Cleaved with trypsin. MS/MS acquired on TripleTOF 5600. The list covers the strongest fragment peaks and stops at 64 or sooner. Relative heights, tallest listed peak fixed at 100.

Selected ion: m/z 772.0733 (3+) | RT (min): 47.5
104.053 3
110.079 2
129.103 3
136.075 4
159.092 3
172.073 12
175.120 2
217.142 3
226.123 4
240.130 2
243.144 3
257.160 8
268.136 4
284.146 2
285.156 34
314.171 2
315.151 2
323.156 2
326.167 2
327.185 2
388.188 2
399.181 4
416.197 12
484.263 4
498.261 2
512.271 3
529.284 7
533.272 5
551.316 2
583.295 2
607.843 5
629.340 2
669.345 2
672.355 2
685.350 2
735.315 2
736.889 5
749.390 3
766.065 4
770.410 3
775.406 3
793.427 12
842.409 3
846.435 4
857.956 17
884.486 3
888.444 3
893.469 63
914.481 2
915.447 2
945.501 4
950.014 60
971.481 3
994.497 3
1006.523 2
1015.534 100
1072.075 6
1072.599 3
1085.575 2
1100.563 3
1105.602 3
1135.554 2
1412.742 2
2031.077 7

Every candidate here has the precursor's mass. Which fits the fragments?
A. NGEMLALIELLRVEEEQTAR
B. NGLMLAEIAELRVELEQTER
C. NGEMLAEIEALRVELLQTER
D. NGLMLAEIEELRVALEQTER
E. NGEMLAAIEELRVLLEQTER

D, sequence NGLMLAEIEELRVALEQTER.

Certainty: almost certain
Fragment matches:
m/z 104.053: M immonium
m/z 172.073: b2
m/z 175.120: y1
m/z 257.160: a3
m/z 285.156: b3
m/z 314.171: int LAE
m/z 388.188: y3-NH3
m/z 416.197: b4
m/z 529.284: b5
m/z 533.272: y4
m/z 583.295: b6-NH3
m/z 607.843: y10^2+
m/z 672.355: y11^2+
m/z 685.350: b12^2+
m/z 736.889: y12^2+
m/z 766.065: p-H2O^3+
m/z 770.410: b14^2+
m/z 775.406: y6
m/z 793.427: y13^2+
m/z 846.435: y7
m/z 857.956: y14^2+
m/z 893.469: y15^2+
m/z 945.501: y8
m/z 950.014: y16^2+
m/z 971.481: b9
m/z 1006.523: y17-H2O^2+
m/z 1015.534: y17^2+
m/z 1072.075: y18^2+